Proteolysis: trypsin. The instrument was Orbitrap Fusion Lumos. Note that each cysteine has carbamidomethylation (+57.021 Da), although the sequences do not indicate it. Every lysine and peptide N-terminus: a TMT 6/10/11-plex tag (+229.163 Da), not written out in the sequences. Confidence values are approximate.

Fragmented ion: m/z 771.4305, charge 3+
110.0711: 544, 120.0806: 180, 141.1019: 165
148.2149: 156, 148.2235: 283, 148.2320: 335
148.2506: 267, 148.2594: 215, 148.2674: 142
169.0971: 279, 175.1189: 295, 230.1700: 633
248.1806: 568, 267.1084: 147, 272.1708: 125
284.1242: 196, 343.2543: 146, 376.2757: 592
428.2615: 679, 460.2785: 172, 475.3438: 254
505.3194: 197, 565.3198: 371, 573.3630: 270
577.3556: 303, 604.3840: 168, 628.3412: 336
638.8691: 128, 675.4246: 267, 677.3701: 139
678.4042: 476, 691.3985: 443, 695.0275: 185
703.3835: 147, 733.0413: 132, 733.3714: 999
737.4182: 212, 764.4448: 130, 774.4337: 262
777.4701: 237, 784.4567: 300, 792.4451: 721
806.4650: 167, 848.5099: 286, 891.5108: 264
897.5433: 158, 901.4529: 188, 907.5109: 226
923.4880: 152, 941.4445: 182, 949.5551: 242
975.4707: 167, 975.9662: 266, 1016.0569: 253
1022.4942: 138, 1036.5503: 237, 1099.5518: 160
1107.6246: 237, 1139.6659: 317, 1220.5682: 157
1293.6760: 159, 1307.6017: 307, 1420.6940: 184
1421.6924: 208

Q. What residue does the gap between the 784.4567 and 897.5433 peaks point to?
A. With a residue mass of 113.0841, leucine or isoleucine (L/I) matches the gap of 113.0866.

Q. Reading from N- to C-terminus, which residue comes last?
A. It is lysine (K).

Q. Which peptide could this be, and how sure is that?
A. MVLPNLLEHETMAEVK
Estimated confidence: high, 99%

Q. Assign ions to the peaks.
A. {"imm. H": 110.0711, "cleaved tag": 230.1700, "y1": 376.2757, "b2": 460.2785, "y2": 475.3438, "b3": 573.3630, "y3": 604.3840, "b9 2+": 638.8691, "y4": 675.4246, "b10 2+": 703.3835, "b5": 784.4567, "y5": 806.4650, "b6": 897.5433, "y6": 907.5109, "y7": 1036.5503, "b8": 1139.6659}

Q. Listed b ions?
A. b2, b3, b5, b6, b8, b9 and b10.

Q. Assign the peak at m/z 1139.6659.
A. The peak at m/z 1139.6659 comes from b8, that is, the first 8 residues (MVLPNLLE), charge 1+.

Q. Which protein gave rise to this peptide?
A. Secreted frizzled-related protein 1 (SFRP1, A0ABI7XWQ5), residues 76 to 91.